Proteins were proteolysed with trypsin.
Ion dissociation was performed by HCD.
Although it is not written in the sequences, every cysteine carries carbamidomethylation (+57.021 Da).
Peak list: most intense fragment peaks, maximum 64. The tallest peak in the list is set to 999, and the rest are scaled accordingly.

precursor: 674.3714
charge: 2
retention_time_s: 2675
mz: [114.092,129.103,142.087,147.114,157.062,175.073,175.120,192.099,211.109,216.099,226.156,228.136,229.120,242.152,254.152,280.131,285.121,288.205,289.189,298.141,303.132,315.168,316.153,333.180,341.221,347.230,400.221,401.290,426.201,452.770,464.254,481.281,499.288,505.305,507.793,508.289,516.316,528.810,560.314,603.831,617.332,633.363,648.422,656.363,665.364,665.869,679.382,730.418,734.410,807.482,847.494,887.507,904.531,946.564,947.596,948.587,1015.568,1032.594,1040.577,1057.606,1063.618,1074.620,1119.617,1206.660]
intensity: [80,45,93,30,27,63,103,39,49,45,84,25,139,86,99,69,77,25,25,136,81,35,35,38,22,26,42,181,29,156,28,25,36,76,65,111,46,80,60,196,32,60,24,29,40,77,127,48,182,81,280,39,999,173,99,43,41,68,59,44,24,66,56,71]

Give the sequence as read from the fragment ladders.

Converting the precursor at m/z 674.3714 (2+) to neutral mass gives 1346.728 Da.

Starting from water plus a proton (19.018), the y series reads from the C-terminus:
y1 175.120: +156.102 = R
y2 288.205: +113.085 = L/I
y3 401.290: +113.085 = L/I
y4 516.316: +115.026 = D
y5 679.382: +163.066 = Y
y6 807.482: +128.100 = K
y7 904.531: +97.049 = P
y8 1032.594: +128.063 = Q
y9 1119.617: +87.023 = S
y10 1206.660: +87.043 = S
The whole peptide (MH+) lies 141.08 above the last y ion, matching V with the terminal +42.01

For the b series, read from the N-terminus and start from a proton (1.007):
b1 142.087: +141.080 = V with the terminal +42.01
b2 229.120: +87.033 = S
b3 316.153: +87.033 = S

Record: peptide [+42.0106]-VSSQPKYDLIR, matched; mass 1346.719 Da, calculated. Note that the steps do not separate L from I.

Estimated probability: 0.99
Fragment assignments: 114.092 -> a1, 142.087 -> b1, 157.062 -> SS-H2O internal, 175.073 -> SS internal, 175.120 -> y1, 211.109 -> b2-H2O, 216.099 -> SQ internal, 226.156 -> PK internal, 229.120 -> b2, 285.121 -> SSQ-H2O internal, 288.205 -> y2, 298.141 -> b3-H2O, 303.132 -> SSQ internal, 316.153 -> b3, 401.290 -> y3, 426.201 -> b4-H2O, 452.770 -> y7 2+, 499.288 -> y4-NH3, 507.793 -> y8-H2O 2+, 508.289 -> y8-NH3 2+, 516.316 -> y4, 560.314 -> y9 2+, 603.831 -> y10 2+, 617.332 -> PKYDL internal, 665.364 -> precursor-H2O 2+, 679.382 -> y5, 730.418 -> PKYDLI internal, 807.482 -> y6, 887.507 -> y7-NH3, 904.531 -> y7, 1015.568 -> y8-NH3, 1032.594 -> y8, 1119.617 -> y9, 1206.660 -> y10